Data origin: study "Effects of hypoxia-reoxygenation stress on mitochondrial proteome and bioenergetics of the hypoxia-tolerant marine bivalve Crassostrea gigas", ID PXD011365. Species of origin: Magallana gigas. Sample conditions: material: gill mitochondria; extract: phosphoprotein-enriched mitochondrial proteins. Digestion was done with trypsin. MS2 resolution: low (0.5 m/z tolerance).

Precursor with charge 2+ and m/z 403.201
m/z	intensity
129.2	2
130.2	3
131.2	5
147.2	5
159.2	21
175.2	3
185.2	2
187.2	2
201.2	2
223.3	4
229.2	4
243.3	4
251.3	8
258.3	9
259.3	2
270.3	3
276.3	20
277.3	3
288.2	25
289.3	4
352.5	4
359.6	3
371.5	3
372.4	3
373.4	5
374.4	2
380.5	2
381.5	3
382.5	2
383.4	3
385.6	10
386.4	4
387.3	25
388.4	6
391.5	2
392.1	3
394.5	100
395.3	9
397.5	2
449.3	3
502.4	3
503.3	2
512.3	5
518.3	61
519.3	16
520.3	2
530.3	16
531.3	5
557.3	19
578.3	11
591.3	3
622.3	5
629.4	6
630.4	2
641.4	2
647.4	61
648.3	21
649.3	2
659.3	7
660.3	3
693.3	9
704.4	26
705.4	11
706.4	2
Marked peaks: a2 131.2, y1 147.2, b2 159.2, y2-H2O 258.3, y2 276.3, b3 288.2, y3-H2O 387.3, y3-H2O isotope 388.4, prec-H2O 2+ 394.5, b5-H2O 512.3, y4 518.3, y4 isotope 519.3, b5 530.3, b5 isotope 531.3, y5-H2O 629.4, b6-H2O 641.4, y5 647.4, y5 isotope 648.3, b6 659.3, b6 isotope 660.3, y6 704.4, y6 isotope 705.4
Sequence: TGEIEEK, probability 95%
Cleavages seen: 5 of 6
Residues the ladder does not order: I4-E5